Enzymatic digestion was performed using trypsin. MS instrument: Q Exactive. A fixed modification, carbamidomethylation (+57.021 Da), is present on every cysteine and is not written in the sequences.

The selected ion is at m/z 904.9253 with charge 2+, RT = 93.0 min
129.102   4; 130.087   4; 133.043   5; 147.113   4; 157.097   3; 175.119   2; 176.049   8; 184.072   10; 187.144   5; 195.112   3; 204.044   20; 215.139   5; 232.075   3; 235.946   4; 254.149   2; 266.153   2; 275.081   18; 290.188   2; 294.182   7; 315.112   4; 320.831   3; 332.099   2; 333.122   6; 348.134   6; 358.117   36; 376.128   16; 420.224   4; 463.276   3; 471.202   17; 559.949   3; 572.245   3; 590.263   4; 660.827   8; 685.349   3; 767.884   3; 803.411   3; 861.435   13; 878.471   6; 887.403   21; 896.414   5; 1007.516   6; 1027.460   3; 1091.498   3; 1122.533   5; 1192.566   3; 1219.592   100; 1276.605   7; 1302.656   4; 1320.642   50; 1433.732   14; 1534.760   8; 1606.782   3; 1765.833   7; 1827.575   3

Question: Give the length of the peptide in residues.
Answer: A total of 15 residues.

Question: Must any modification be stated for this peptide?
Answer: Yes. Present: carbamylation on the N-terminus.

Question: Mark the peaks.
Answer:
129.102 → y1-H2O
130.087 → y1-NH3
133.043 → immonium C(cam)
147.113 → y1
176.049 → a1
187.144 → int TI-CO
204.044 → b1
215.139 → int TI
275.081 → b2
294.182 → y2
348.134 → a3
358.117 → b3-H2O
376.128 → b3
471.202 → b4-H2O
572.245 → b5-H2O
590.263 → b5
660.827 → y11^2
767.884 → y13^2
803.411 → y14^2
861.435 → y7-NH3
878.471 → y7
896.414 → parent-NH3^2
1007.516 → y8
1122.533 → y9
1219.592 → y10
1320.642 → y11
1433.732 → y12
1534.760 → y13

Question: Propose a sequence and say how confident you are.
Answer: (carb)-CATITPDEARVEEFK (confidence 90%)

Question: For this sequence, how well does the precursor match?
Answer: Theoretical m/z 904.9278; mass error -2.8 ppm.

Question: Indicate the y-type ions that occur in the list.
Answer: y1, y2, y7, y8, y9, y10, y11, y12, y13 and y14.